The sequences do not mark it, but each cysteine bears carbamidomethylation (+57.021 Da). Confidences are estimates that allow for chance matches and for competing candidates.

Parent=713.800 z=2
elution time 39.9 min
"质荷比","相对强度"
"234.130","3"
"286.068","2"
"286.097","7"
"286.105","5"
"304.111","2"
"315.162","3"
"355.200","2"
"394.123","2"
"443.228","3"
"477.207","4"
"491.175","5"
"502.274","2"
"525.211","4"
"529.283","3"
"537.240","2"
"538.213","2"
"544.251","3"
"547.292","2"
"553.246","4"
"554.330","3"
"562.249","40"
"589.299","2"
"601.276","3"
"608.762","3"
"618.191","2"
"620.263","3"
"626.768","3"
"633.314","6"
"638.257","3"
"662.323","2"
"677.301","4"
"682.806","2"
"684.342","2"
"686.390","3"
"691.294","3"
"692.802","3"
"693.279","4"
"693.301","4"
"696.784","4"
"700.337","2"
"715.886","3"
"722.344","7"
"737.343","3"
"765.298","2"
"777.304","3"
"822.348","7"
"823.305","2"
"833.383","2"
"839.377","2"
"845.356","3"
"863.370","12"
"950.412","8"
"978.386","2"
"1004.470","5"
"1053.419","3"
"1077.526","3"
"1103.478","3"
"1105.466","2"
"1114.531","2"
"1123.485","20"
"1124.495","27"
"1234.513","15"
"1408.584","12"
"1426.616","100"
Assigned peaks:
* 502.274 = y4
* 633.314 = y5 +M
* 863.370 = y7 +DD
* 1123.485 = y9 +PY
* 562.249 = y9²⁺
* 626.768 = y10²⁺ +E
* 304.111 = b3 +SSE
* 845.356 = y7-H2O
* 1105.466 = y9-H2O
* 553.246 = y9-H2O²⁺
* 1234.513 = y10-H2O
* 286.105 = b3-H2O
* 394.123 = int(YDD)
* 491.175 = int(PYDD)
* 1124.495 = y9 13C
Suggested sequence: SSEPYDDMFAHK, 90%
Molecular formula: C62H87N15O22S; Calculated monoisotopic mass: 1425.5871 Da; Cleavages seen: 5 of 11; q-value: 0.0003; Source protein: Hypothetical lipoprotein (Fjoh_4103, A5FCF2); Location: 313-324; Measured neutral mass: 1425.585 Da; Order not shown by the fragments: P4-Y5, F9-K12

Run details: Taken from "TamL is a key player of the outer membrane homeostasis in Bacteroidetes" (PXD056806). organism=Flavobacterium johnsoniae. Sample conditions: medium: CYE medium. Proteolysis: trypsin. Source instrument: timsTOF Pro.